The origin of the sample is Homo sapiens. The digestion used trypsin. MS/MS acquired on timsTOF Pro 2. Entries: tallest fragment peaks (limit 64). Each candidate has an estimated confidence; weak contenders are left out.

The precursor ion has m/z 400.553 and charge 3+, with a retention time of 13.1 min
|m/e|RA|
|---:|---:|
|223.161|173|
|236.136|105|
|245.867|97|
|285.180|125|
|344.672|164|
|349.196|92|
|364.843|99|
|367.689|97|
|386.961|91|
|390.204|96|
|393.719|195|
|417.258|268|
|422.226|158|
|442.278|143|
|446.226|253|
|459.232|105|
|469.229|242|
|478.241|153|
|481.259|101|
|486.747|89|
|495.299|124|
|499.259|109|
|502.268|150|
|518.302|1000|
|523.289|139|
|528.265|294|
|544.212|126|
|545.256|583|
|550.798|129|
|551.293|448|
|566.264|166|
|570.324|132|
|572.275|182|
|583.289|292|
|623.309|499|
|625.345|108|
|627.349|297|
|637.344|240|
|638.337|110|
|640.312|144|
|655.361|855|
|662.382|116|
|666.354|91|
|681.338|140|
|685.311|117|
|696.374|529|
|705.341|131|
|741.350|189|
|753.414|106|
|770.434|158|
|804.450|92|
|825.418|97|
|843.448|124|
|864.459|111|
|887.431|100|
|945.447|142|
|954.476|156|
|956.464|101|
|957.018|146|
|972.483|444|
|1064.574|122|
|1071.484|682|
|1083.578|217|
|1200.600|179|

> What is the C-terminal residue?
Lysine (K)

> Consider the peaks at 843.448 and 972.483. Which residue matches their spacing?
For a gap of 129.035, the match is glutamate (E), with residue mass 129.043.

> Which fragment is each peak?
583.29 (y5); 696.37 (y6); 843.45 (y7); 422.23 (y7 2+); 972.48 (y8); 486.75 (y8 2+); 550.80 (y9 2+); 566.26 (y5-NH3); 954.48 (y8-H2O); 478.24 (y8-NH3 2+); 1083.58 (y9-NH3)

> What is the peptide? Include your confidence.
1) VKEFLHNQGK - high